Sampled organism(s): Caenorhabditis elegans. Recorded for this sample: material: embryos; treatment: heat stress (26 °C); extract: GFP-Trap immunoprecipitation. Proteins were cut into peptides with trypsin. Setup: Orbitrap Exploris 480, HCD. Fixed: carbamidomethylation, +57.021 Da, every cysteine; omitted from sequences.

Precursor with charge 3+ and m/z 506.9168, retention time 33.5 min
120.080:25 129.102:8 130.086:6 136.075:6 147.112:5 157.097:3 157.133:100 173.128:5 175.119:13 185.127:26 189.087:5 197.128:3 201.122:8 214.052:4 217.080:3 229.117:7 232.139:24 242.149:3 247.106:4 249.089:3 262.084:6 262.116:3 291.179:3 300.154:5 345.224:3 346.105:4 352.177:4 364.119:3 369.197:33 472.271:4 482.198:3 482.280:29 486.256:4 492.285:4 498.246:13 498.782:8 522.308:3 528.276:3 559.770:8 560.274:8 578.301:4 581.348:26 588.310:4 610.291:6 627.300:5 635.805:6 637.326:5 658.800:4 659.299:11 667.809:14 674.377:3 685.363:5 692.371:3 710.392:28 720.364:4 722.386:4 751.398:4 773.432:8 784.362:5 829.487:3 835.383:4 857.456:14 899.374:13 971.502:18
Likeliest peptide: ALDTM[Oxidation]NFEVIHGR
Confidence in the match: near certain
Theoretical neutral mass: 1517.7297 Da | Precursor mass error: -0.7 ppm | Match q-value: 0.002 | Protein: Polyadenylate-binding protein (pab-2, Q19579) | Position in protein: 114-126 | Observed mass: 1517.729 Da | Order not fixed by the main ion series: A1-L2
Annotated peaks: immonium F 120.08; a2+ 157.13; y1+ 175.12; b2+ 185.13; int DT-CO 189.09; int LD-CO 201.12; int DT 217.08; int LD 229.12; y2+ 232.14; int TM[Oxidation] 249.09; int M[Oxidation]N 262.08; int NF 262.12; y5++ 291.18; b3+ 300.15; y3+ 369.20; y4+ 482.28; y8++ 486.26; y9++ 559.77; y9++ iso1 560.27; y5+ 581.35; y10++ 610.29; y11-CH4SO++ 635.81; y11-H2O++ 658.80; y11-NH3++ 659.30; y11++ 667.81; y6-H2O+ 692.37; y6+ 710.39; y7+ 857.46; y8+ 971.50